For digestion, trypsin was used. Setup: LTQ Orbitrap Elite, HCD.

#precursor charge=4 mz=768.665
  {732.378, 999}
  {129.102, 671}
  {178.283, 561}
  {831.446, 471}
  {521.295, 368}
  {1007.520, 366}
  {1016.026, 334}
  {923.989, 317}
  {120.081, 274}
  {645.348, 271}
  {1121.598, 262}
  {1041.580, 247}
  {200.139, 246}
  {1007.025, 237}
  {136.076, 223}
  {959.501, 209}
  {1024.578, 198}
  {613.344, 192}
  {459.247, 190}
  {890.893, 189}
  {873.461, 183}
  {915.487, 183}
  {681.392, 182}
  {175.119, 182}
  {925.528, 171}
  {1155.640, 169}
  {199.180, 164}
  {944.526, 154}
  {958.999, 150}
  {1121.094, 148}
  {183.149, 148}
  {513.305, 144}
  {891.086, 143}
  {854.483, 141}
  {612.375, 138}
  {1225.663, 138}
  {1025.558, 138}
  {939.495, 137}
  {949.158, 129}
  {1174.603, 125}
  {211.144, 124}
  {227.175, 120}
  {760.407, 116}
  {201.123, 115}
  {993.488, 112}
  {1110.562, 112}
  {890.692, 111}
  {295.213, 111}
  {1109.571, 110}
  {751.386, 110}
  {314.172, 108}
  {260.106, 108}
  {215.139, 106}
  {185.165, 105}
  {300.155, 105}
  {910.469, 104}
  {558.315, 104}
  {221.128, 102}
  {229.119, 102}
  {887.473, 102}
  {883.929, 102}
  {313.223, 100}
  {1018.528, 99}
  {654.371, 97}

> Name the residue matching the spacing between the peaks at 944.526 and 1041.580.
Taking the difference yields 97.054, in agreement with proline (P), residue mass 97.053.

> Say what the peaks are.
mz,ion
175.119,y1 +R
459.247,y3 +FH
558.315,y4 +V
645.348,y5 +S
732.378,y6 +S
831.446,y7 +V
944.526,y8 +L
1041.580,y9 +P
521.295,y9++
1225.663,y11 +PS
613.344,y11++
910.469,y16++
958.999,y17++ +P
1109.571,y20++ +AVM
200.139,b2 +AK
313.223,b3 +L
513.305,b5 +AE
612.375,b6 +V
854.483,b8 +LE
925.528,b9 +A
1155.640,b11 +VM
873.461,b16++
923.989,b17++ +T
1016.026,b19++ +PS
1121.094,b21++ +PL
314.172,y5-H2O++
295.213,b3-H2O
915.487,b17-NH3++
1007.025,b19-H2O++
1007.520,b19-NH3++
183.149,int(PL-CO)
201.123,int(EV-CO)
211.144,int(PL)
229.119,int(EV)
300.155,int(AEV)
120.081,imm F
959.501,y17++ iso1
1121.598,b21++ iso1

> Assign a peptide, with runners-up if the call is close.
AKLAEVLEAVMPHLDQTPSPLVSSVFHR
Probability correct: 0.99

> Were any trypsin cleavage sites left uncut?
The number of missed sites is 1: after K2.

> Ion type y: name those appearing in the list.
y1, y3, y4, y5, y6, y7, y8, y9, y11, y16, y17 and y20.